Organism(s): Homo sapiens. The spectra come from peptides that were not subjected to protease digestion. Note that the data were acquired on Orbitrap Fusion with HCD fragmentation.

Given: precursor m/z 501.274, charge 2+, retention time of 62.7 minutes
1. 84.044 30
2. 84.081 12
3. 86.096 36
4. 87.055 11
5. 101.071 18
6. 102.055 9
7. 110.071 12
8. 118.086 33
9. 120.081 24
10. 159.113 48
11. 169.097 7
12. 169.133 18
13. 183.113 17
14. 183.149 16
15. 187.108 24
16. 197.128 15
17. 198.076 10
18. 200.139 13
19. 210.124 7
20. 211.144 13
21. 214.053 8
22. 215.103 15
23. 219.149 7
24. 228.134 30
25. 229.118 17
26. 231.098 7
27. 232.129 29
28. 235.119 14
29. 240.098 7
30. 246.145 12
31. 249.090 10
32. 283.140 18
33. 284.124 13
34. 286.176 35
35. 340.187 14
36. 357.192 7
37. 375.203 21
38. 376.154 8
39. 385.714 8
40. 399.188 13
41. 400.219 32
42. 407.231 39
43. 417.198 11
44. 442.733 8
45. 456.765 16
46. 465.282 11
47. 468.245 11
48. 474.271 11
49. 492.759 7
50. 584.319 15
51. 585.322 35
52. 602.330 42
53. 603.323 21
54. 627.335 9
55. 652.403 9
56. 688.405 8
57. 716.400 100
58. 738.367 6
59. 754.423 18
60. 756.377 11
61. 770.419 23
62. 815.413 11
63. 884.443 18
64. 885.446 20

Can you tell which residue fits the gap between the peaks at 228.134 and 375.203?
The peaks are 147.069 apart, matching phenylalanine (F) with residue mass 147.068.

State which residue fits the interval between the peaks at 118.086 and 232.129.
The residue matching the gap of 114.043 is asparagine (N), residue mass 114.043.

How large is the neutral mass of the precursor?
1000.533 Da, calculated as (m/z − 1.00728) × 2.

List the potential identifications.
  QVFVQPANV - 0.99

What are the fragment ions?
{"imm Q-NH3": 84.044, "imm N": 87.055, "a1": 101.071, "y1": 118.086, "imm F": 120.081, "a2": 200.139, "b2-H2O": 210.124, "y2-NH3": 215.103, "b2": 228.134, "y2": 232.129, "int. PAN": 283.140, "b3-H2O": 357.192, "b3": 375.203, "y4": 400.219, "b4": 474.271, "precursor-NH3 2+": 492.759, "b5-H2O": 584.319, "b5": 602.330, "b7": 770.419}

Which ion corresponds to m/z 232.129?
The identity of the m/z 232.129 peak is y2: the last 2 residues (NV), charge 1+.

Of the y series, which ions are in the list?
y1, y2 and y4.

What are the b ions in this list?
b2, b3, b4, b5 and b7.

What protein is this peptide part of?
Rho GTPase-activating protein 39 (ARHGAP39, Q9C0H5), residues 1019 to 1027.